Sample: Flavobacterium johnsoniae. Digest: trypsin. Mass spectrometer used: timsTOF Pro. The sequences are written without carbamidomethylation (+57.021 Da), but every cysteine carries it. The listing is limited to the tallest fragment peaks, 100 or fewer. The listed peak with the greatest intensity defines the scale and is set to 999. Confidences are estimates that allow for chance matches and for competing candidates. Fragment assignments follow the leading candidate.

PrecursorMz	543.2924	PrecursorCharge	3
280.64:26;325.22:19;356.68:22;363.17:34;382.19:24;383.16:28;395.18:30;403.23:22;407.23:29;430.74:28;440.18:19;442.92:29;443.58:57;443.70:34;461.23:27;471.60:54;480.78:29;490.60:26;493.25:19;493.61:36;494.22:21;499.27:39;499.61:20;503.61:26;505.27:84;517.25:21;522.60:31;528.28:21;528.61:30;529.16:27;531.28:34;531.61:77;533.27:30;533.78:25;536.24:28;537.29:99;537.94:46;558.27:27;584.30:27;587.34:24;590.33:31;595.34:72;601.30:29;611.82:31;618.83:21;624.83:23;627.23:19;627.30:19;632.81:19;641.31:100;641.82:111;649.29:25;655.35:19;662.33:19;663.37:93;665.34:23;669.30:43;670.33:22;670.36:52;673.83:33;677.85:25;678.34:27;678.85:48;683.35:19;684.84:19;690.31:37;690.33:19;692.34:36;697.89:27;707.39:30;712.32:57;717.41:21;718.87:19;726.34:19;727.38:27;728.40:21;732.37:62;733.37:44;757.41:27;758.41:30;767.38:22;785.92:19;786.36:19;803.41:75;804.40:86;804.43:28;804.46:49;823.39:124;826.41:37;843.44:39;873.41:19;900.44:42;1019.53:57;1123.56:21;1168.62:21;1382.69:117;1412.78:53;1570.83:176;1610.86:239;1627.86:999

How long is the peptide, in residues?
It contains 15 residues.

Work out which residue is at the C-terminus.
K, lysine.

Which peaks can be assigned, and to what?
ion	m/z
b5	440.18
b9^2	461.23
y12^3	471.60
y8^2	480.78
y13^3	505.27
p-H2O^3	537.29
b11^2	584.30
y5-H2O	590.33
b12-NH3^2	632.81
b12^2	641.31
b12^2 13C	641.82
y11^2	663.37
y12-H2O^2	697.89
b14-H2O^2	732.37
y13^2	757.41
y14^2	785.92
y7	804.46
b13	1382.69
y12	1412.78
y14	1570.83
p	1627.86

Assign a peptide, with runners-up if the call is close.
GGTSHLDRPVFNTVK [high, 99%]